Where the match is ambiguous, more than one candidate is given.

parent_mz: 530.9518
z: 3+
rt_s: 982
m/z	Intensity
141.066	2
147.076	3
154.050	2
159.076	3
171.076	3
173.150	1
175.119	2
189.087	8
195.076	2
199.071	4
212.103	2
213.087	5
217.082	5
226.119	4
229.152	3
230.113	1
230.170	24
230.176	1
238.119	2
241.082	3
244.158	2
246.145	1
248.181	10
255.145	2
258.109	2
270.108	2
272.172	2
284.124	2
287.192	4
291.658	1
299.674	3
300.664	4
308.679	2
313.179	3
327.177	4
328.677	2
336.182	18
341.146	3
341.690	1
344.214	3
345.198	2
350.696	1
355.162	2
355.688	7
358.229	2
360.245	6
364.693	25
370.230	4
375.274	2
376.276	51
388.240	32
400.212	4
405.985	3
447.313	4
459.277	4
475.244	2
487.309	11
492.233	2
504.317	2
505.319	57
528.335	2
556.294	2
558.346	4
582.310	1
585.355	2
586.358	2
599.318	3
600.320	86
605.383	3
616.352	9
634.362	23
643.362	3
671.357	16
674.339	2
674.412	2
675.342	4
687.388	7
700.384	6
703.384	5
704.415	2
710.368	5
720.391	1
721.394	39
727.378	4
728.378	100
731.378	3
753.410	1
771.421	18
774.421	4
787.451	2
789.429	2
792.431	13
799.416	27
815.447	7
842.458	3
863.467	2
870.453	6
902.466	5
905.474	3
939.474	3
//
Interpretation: (+229.16)-GTPDAGAASEEK(+229.16) [very strong, 99%]
Calculated mass: 1589.8303 Da; Matched intensity: 74%; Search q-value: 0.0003; Neutral mass: 1589.834 Da; Order not fixed by the main ion series: P3-D4
Peak labels: 376.276 = y1, 505.319 = y2, 634.362 = y3, 721.394 = y4, 792.431 = y5, 863.467 = y6, 287.192 = b1, 388.240 = b2, 600.320 = b4, 671.357 = b5, 728.378 = b6, 799.416 = b7, 870.453 = b8, 487.309 = y2-H2O, 244.158 = y2-H2O^2+, 616.352 = y3-H2O, 308.679 = y3-H2O^2+, 703.384 = y4-H2O, 774.421 = y5-H2O, 370.230 = b2-H2O, 582.310 = b4-H2O, 710.368 = b6-H2O, 939.474 = b9-H2O, 360.245 = a2, 643.362 = a5, 700.384 = a6, 771.421 = a7, 842.458 = a8, 141.066 = int(AS-H2O), 159.076 = int(AS), 189.087 = int(SE-CO), 199.071 = int(SE-H2O), 212.103 = int(AAS-H2O), 213.087 = int(PD), 217.082 = int(SE), 230.113 = int(AAS), 284.124 = int(PDA), 341.146 = int(PDAG), 230.170 = cleaved tag

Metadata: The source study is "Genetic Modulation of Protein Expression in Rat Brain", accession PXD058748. The sample was obtained from Rattus norvegicus. Experimental condition: material: whole brain. The proteins underwent trypsin digestion. The mass spectrometer used was Orbitrap Fusion, with HCD as the fragmentation method.